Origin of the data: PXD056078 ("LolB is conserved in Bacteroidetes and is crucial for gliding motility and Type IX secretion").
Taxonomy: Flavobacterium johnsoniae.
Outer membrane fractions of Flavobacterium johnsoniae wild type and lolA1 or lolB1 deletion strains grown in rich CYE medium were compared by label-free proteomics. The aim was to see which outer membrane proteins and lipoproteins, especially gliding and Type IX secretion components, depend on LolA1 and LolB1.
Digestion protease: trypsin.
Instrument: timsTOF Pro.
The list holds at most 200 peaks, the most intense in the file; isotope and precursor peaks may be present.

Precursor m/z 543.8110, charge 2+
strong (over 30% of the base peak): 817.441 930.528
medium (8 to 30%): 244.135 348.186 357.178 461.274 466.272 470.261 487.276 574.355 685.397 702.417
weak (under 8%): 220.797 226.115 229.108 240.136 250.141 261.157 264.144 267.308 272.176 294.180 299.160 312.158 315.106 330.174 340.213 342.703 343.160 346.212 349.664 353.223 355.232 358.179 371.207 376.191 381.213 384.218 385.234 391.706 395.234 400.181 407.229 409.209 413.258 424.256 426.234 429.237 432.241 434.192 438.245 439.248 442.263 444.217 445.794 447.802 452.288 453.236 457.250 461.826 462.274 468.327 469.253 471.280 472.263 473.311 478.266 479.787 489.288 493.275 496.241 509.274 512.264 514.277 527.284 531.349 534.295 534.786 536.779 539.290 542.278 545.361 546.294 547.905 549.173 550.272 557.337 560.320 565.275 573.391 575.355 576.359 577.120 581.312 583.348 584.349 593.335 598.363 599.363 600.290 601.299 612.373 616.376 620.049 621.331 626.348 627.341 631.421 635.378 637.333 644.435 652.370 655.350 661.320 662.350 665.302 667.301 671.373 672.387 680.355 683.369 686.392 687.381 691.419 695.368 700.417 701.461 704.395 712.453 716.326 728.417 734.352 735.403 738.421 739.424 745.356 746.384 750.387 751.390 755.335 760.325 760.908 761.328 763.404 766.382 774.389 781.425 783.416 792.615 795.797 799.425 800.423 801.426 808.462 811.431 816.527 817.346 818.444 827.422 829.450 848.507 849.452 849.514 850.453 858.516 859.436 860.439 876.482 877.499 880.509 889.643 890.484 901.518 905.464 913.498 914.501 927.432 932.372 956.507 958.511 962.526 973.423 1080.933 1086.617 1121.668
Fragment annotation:
- 261.157: y2
- 330.174: y3-H2O
- 342.703: y6-H2O++
- 348.186: y3
- 355.232: internal QLL
- 357.178: internal LDQ
- 358.179: internal LDQ isotope
- 442.263: internal QLLS
- 457.250: y8-NH3++
- 461.274: y4
- 462.274: y4 isotope
- 470.261: internal LDQL
- 496.241: b5-NH3
- 557.337: y5-NH3
- 574.355: y5
- 575.355: y5 isotope
- 626.348: b6
- 685.397: y6-NH3
- 702.417: y6
- 799.425: y7-H2O
- 800.423: y7-NH3
- 808.462: b8-H2O
- 817.441: y7
- 818.444: y7 isotope
- 913.498: y8-NH3
- 914.501: y8-NH3 isotope
- 930.528: y8
- 1086.617: precursor
Possible sequences:
1) GVLDQLLSNK: high
Formula: C47H83N13O16
Precursor mass error: -0.6 ppm
Matched intensity: 48%
Cleavages seen: 7 of 9
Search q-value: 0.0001
Taxon: Flavobacterium johnsoniae